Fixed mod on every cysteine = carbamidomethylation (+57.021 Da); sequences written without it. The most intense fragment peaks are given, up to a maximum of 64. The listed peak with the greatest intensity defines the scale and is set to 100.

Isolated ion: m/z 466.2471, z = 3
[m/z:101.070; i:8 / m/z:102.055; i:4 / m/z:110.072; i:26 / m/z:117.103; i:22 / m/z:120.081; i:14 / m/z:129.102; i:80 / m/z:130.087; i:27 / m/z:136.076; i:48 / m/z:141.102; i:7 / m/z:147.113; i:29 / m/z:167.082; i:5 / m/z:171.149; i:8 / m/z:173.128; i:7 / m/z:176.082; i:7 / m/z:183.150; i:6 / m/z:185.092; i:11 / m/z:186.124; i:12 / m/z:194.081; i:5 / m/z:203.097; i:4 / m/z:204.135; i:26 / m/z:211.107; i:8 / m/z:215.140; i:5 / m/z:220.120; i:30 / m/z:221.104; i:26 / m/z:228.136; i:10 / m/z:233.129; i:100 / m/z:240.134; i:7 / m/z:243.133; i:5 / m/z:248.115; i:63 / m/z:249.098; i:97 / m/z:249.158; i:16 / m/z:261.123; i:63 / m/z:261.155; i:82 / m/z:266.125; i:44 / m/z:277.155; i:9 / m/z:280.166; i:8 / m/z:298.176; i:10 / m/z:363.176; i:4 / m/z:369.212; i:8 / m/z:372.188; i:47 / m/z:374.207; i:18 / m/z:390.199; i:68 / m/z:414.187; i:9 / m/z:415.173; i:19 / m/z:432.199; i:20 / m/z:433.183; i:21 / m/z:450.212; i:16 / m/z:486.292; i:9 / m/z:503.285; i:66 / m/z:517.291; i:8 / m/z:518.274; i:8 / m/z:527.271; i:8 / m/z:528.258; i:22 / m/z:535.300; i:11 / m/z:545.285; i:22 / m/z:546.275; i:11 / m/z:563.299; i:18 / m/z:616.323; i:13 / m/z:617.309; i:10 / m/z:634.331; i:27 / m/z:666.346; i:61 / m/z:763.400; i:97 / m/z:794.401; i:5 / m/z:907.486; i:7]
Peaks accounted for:
a1 101.070
imm. E 102.055
imm. H 110.072
y1-H2O 129.102
y1-NH3 130.087
imm. Y 136.076
y1 147.113
int. PS-H2O 167.082
int. PS 185.092
y2-H2O 186.124
y2 204.135
int. IE-CO 215.140
int. PY-CO 233.129
int. IE 243.133
b2-H2O 248.115
b2-NH3 249.098
int. YI-CO 249.158
int. PY 261.123
y3 261.155
b2 266.125
int. YI 277.155
int. PSI-H2O 280.166
int. PSI 298.176
b3 363.176
int. PSIA 369.212
y4-H2O 372.188
int. PYI 374.207
y4 390.199
b4-H2O 432.199
b4-NH3 433.183
b4 450.212
y5 503.285
a5 535.300
b5-H2O 545.285
b5-NH3 546.275
b5 563.299
b6-H2O 616.323
b6-NH3 617.309
b6 634.331
y6 666.346
y7 763.400
Leading candidate: QHPSIAPYIEGGK [0.99]
Modifications: none | Chemical formula: C63H97N17O19 | Theoretical neutral mass: 1395.7147 Da | Matched intensity: 84% | Bond coverage: 11 of 12 | From protein: Electron transfer flavoprotein-quinoneoxidoreductase ydiS (TPE_1241, S6A3N8) | Residues: 261-273

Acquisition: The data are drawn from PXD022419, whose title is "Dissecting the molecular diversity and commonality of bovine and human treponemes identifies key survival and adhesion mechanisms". Recorded for this sample: organism: Treponema pedis; material: cell pellet. The peptides come from proteins digested with trypsin. Source instrument: Q Exactive.